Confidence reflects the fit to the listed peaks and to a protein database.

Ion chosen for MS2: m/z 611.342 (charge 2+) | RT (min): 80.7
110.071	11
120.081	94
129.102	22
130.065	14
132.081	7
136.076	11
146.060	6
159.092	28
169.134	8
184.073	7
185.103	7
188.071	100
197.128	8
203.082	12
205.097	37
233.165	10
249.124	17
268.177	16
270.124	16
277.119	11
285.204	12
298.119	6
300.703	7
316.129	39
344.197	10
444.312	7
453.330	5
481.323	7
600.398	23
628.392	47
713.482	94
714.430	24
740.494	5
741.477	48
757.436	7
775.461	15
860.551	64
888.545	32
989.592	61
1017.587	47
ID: KRPVFIFEW (99%)
Modified residues: none | Formula: C62H88N14O12 | Theoretical neutral mass: 1220.6706 Da | Matched intensity: 71% | Bonds covered: 6 of 8 | Neutral mass: 1220.669 Da | Order taken from the database: K1-R2, P3-V4
Peak labels:
110.071	11 <?>
120.081	94 <immonium F>
129.102	22 <?>
130.065	14 <?>
132.081	7 <?>
136.076	11 <?>
146.060	6 <?>
159.092	28 <immonium W>
169.134	8 <internal PV-CO>
184.073	7 <?>
185.103	7 <?>
188.071	100 <?>
197.128	8 <internal PV>
203.082	12 <?>
205.097	37 <y1>
233.165	10 <?>
249.124	17 <internal FE-CO>
268.177	16 <b2-NH3>
270.124	16 <?>
277.119	11 <internal FE>
285.204	12 <b2>
298.119	6 <?>
300.703	7 <?>
316.129	39 <y2-H2O>
344.197	10 <internal PVF>
444.312	7 <?>
453.330	5 <a4>
481.323	7 <b4>
600.398	23 <a5>
628.392	47 <b5>
713.482	94 <a6>
714.430	24 <?>
740.494	5 <?>
741.477	48 <b6>
757.436	7 <?>
775.461	15 <?>
860.551	64 <a7>
888.545	32 <b7>
989.592	61 <a8>
1017.587	47 <b8>

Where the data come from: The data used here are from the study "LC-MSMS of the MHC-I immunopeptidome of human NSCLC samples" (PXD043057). Sample origin: Homo sapiens. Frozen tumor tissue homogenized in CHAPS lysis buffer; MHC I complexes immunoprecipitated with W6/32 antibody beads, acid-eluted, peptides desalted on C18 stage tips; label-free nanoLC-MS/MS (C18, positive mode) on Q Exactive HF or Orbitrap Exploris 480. Conditions of this sample: material: lung tumor tissue; clinical group: non-small cell lung carcinoma; extract: MHC class I immunoprecipitation (W6/32), eluted peptides. The peptides were analyzed without enzymatic digestion.